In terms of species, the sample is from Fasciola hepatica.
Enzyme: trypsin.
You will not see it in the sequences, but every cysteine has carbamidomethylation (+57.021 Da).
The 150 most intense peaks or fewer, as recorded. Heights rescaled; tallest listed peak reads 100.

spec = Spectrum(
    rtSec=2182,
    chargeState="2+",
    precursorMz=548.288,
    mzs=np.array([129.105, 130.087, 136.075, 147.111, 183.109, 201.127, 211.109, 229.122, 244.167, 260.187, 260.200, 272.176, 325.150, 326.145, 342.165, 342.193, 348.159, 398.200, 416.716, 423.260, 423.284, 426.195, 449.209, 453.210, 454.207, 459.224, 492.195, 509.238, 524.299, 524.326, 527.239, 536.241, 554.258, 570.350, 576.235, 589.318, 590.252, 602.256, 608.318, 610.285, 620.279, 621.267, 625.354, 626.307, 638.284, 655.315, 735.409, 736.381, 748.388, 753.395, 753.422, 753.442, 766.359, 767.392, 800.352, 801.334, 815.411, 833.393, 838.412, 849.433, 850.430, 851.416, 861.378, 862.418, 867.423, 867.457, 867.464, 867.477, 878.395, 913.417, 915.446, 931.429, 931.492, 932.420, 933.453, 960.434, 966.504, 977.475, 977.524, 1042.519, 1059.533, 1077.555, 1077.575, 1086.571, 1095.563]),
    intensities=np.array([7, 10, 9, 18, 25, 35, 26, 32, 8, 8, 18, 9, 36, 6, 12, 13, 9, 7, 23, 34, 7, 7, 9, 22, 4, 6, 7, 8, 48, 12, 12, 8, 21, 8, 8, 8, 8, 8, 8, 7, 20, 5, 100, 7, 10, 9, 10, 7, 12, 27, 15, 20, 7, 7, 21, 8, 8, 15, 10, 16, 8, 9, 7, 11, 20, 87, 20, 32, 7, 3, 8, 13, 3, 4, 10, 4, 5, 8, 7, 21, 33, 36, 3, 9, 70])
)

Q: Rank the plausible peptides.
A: EVNQTTYIK
Certainty: confident, 99%

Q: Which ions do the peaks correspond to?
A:
625.354 y5
867.457 y7
1095.563 p
524.299 y4
325.150 b3-H2O
201.127 a2
423.260 y3
229.122 b2
211.109 b2-H2O
453.210 b4-H2O
554.258 b5-H2O
147.111 y1
260.200 y2
849.433 y7-H2O
753.422 y6
735.409 y6-H2O
130.087 y1-NH3
136.075 imm(Y)
655.315 b6-H2O
850.430 y7-H2O M+1
608.318 y5-NH3
736.381 y6-NH3
932.420 b8-NH3

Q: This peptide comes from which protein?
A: Phospholipid-transporting ATPase (D915_003458, A0A4E0RFL8), residues 140 to 148.

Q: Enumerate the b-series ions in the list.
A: b2.

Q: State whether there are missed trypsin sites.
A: Zero missed sites.